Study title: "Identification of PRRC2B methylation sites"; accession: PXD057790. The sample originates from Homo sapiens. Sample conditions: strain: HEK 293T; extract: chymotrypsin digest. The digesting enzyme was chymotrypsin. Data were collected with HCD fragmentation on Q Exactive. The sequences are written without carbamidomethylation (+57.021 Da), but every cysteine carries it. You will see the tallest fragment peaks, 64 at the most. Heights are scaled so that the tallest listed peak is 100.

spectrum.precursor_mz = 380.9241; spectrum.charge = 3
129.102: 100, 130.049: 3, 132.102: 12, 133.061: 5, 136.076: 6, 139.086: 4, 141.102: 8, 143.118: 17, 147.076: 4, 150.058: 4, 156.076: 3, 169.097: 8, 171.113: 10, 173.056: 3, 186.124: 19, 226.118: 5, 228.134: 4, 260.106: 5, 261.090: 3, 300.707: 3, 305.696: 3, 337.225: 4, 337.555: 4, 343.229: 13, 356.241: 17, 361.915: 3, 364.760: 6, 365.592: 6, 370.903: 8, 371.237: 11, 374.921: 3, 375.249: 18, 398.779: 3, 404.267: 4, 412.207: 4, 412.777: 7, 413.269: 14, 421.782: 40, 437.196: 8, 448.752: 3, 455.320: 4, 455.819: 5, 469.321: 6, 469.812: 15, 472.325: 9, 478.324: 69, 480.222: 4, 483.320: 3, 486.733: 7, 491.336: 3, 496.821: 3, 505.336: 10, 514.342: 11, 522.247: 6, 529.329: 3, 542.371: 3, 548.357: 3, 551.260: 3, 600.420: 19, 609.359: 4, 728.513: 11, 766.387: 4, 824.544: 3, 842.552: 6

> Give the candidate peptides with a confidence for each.
GKINKKRIAL (0.99)

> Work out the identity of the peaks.
| m/z | ion |
|---|---|
| 478.324 | y8^2 |
| 421.782 | y7^2 |
| 186.124 | b2 |
| 600.420 | y5 |
| 375.249 | precursor-NH3^3 |
| 469.812 | b8^2 |
| 413.269 | b7^2 |
| 132.102 | y1 |
| 371.237 | NKK internal |
| 728.513 | y6 |
| 505.336 | b9^2 |
| 472.325 | y4 |
| 141.102 | b3-H2O^2 |
| 169.097 | b2-NH3 |
| 842.552 | y7 |
| 469.321 | KRIA internal |
| 364.760 | y6^2 |
| 228.134 | IN internal |
| 404.267 | b7-H2O^2 |
| 361.915 | y9^3 |
| 542.371 | y9^2 |
| 496.821 | b9-NH3^2 |
| 374.921 | precursor-H2O^3 |